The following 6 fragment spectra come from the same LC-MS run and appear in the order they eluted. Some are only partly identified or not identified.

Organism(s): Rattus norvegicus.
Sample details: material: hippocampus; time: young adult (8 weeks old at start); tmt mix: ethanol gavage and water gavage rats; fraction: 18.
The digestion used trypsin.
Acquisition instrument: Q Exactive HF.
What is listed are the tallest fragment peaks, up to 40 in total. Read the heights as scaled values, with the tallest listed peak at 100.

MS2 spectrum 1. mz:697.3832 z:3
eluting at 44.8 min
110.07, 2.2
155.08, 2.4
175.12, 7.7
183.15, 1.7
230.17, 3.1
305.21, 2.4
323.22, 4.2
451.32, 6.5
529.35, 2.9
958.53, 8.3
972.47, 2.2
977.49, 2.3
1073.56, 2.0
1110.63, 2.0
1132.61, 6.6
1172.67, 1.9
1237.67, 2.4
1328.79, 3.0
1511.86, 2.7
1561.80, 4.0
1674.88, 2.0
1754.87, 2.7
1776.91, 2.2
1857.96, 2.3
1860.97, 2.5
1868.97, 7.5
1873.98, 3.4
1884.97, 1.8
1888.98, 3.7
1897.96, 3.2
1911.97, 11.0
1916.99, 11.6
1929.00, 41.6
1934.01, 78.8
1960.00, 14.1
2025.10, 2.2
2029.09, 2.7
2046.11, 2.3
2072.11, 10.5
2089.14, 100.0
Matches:
* [TMTpro]-K[TMTpro]EEDQATEILQR, carrying a sodium ion in place of a proton (+21.982 Da) at an undetermined site (confidence 40%)
* something unlisted (confidence 60%)
Ion assignments: y1 (175.12); intact tag (305.21); y4 (529.35); y8 (958.53); y9 (1073.56); b4 (1132.61); b8 (1561.80); b9 (1674.88)

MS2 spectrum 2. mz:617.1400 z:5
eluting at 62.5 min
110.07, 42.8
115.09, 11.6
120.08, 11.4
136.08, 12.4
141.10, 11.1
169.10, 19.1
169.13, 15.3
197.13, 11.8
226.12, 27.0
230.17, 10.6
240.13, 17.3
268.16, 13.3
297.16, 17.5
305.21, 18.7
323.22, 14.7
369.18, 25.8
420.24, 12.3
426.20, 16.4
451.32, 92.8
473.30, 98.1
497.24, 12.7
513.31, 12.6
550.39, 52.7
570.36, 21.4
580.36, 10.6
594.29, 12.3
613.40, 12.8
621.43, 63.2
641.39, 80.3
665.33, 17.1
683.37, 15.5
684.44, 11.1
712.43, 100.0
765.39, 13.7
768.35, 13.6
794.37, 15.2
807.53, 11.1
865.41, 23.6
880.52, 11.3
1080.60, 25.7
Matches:
* [TMTpro]-PAPAAPAAEPQAEAPVASSEQSVAVK[TMTpro] (confidence 90%)
Taxon: Rattus norvegicus
Cleavage: one end was not made by the enzyme
Stretches of unproven order: P1-A2, P6-A7, A8-E9, P10-Q21, S22-V23
Ion assignments: int(AP-CO) (141.10); int(AP) (169.10); int(PV-CO) (169.13); int(PV) (197.13); int(PQ) (226.12); int(APA) (240.13); int(APV) (268.16); int(PQA) (297.16); intact tag (305.21); int(PAAE) (369.18); int(AEPQ) (426.20); y1 (451.32); b2 (473.30); int(PQAEA) (497.24); y2 (550.39); b3 (570.36); int(PAAEPQ) (594.29); a4 (613.40); y3 (621.43); b4 (641.39); a5 (684.44); b5 (712.43); y5 (807.53); b7 (880.52); b9 (1080.60)

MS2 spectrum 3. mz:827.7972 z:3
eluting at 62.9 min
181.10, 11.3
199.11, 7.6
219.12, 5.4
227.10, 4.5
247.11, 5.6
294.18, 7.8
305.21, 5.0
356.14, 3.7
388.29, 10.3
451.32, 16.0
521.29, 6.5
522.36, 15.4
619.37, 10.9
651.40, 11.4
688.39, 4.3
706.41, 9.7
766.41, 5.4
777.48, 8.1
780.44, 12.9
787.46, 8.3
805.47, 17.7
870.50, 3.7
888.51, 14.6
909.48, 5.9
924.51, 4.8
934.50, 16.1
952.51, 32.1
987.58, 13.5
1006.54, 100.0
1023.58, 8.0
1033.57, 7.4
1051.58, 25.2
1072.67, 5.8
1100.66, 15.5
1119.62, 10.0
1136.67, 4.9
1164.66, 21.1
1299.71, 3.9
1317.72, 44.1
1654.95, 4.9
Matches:
* K[TMTpro]GESVM[Oxidation]VLPTLPEEEAK[TMTpro] (confidence 85%)
* [TMTpro]-KGESVM[Oxidation]VLPTLPEEEAK[TMTpro] (confidence 10%)
Same sequence; the site is what is uncertain.
Taxon: Rattus norvegicus
Stretches of unproven order: K1-E3, P9-T10
Ion assignments, taking the likeliest candidate: int(PT-H2O) (181.10); int(PT) (199.11); int(VM[Oxidation]-CO) (219.12); int(PE) (227.10); int(VM[Oxidation]) (247.11); intact tag (305.21); int(PEE) (356.14); y1 (451.32); y2 (522.36); b3 (619.37); y3 (651.40); b4-H2O (688.39); b4 (706.41); a5 (777.48); y4 (780.44); b5-H2O (787.46); b5 (805.47); b6-CH4SO (888.51); y5 (909.48); a6 (924.51); b6-H2O (934.50); b6 (952.51); b7-CH4SO (987.58); y6 (1006.54); a7 (1023.58); b7-H2O (1033.57); b7 (1051.58); b8-CH4SO (1100.66); y7 (1119.62); a8 (1136.67); b8 (1164.66); y9-H2O (1299.71); y9 (1317.72)

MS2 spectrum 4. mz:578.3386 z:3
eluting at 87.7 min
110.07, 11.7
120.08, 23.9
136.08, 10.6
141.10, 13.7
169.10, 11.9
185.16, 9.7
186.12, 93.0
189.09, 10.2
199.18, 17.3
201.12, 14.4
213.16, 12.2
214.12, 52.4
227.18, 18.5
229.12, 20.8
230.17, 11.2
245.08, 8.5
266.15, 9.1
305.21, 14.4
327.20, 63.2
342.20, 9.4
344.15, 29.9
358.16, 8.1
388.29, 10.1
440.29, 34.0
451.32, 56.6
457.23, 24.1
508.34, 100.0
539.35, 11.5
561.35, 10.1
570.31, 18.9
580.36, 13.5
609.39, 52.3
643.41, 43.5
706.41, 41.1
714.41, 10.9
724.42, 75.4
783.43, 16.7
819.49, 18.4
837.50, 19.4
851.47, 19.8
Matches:
* NVLIVEDIIDTGK[TMTpro] (confidence 99%)
Stretches of unproven order: N1-V2, E6-D7
Ion assignments: int(VL-CO) (185.16); a2 (186.12); int(LI-CO) (199.18); int(VE-CO) (201.12); int(VL) (213.16); b2 (214.12); int(LI) (227.18); int(VE) (229.12); int(ED) (245.08); intact tag (305.21); b3 (327.20); int(IVE) (342.20); int(VED) (344.15); int(EDI) (358.16); b4 (440.29); y1 (451.32); int(IVED) (457.23); y2 (508.34); b5 (539.35); y3 (609.39); y4-H2O (706.41); y4 (724.42); b7 (783.43); y5-H2O (819.49); y5 (837.50)

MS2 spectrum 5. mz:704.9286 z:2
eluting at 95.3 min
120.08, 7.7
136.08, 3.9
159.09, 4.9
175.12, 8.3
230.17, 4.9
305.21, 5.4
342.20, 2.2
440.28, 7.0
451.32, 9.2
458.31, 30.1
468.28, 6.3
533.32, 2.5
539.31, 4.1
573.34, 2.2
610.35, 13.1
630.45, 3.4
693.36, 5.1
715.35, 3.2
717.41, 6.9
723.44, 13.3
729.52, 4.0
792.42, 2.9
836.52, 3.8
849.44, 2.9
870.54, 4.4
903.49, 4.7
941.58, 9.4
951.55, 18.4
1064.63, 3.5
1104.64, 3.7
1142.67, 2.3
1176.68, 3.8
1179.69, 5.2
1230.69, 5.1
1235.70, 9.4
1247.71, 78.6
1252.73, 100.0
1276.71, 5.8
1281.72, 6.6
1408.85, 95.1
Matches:
* [TMTpro]-YAALIDLLGR (confidence 99%)
Cleavage: one end was not made by the enzyme
Stretches of unproven order: L8-G9
Ion assignments: imm(Y) (136.08); y1 (175.12); intact tag (305.21); int(LID) (342.20); a1 (440.28); y4 (458.31); b1 (468.28); b2 (539.31); y5 (573.34); b3 (610.35); b4 (723.44); b5 (836.52); y8 (870.54); y9 (941.58); b6 (951.55); b7 (1064.63); precursor (1408.85)

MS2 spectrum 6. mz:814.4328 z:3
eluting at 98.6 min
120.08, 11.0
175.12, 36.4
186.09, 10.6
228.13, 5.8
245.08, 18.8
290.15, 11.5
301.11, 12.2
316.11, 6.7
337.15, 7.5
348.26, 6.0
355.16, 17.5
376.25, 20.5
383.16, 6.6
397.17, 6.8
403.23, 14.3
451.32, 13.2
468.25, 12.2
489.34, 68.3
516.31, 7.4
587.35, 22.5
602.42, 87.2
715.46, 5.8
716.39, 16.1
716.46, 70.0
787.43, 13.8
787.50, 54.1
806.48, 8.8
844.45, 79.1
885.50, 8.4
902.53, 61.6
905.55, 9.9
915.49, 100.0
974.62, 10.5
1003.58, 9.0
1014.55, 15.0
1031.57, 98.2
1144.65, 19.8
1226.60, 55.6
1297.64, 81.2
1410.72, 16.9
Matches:
* [TMTpro]-ALINADELAN[Ammonia-loss]DVAGAEALLDR (confidence 75%)
* something unlisted (confidence 25%)
Ion assignments: y1 (175.12); int(NA) (186.09); int(IN) (228.13); int(DE) (245.08); y2 (290.15); int(NAD) (301.11); int(ADE) (316.11); a1 (348.26); b1 (376.25); int(AN[Ammonia-loss]DV) (383.16); int(LAN[Ammonia-loss]D) (397.17); y3 (403.23); b2 (489.34); y4 (516.31); y5 (587.35); b3 (602.42); y6 (716.39); b4 (716.46); y7 (787.43); b5 (787.50); y8 (844.45); b6-NH3 (885.50); b6 (902.53); y9 (915.49); a7 (1003.58); y10 (1014.55); b7 (1031.57); b8 (1144.65); y12 (1226.60); y13 (1297.64); y14 (1410.72)